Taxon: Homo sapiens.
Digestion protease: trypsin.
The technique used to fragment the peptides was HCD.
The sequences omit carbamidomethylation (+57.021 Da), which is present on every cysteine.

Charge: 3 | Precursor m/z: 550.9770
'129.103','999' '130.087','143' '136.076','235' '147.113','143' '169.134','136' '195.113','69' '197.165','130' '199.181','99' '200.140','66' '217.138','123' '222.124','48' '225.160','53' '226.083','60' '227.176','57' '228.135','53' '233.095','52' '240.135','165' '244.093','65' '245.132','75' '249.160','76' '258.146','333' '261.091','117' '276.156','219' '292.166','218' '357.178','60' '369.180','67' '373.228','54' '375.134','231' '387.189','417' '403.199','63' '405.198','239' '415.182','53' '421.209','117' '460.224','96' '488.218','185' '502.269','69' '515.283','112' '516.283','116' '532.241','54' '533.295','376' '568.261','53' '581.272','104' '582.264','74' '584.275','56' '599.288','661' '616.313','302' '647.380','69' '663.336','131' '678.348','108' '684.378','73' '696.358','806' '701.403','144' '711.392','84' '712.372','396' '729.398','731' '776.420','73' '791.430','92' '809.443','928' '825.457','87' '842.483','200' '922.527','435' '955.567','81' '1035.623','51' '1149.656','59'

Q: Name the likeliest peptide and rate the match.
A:
- KLMENILLYKEEK (99%)

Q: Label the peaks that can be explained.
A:
y1-H2O 129.103
y1-NH3 130.087
imm. Y 136.076
y1 147.113
internal IL-CO 199.181
internal NI-CO 200.140
internal LM-CO 217.138
b2-NH3 225.160
internal EN-H2O 226.083
internal IL 227.176
internal NI 228.135
internal ME-CO 233.095
internal EN 244.093
internal LM 245.132
y2-H2O 258.146
internal ME 261.091
y2 276.156
internal YK 292.166
internal ENI 357.178
b3 373.228
internal MEN 375.134
y3-H2O 387.189
internal YKE-H2O 403.199
y3 405.198
internal YKE 421.209
internal LMEN 488.218
b4 502.269
y4-H2O 515.283
y4 533.295
b5-NH3 599.288
b5 616.313
y5-H2O 678.348
y5 696.358
a6 701.403
b6-H2O 711.392
b6-NH3 712.372
b6 729.398
y6-H2O 791.430
y6 809.443
b7-NH3 825.457
b7 842.483
y7 922.527
b8 955.567
y9 1149.656

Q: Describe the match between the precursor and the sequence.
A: The theoretical value, m/z 550.9760, yields a relative error of +1.8 ppm.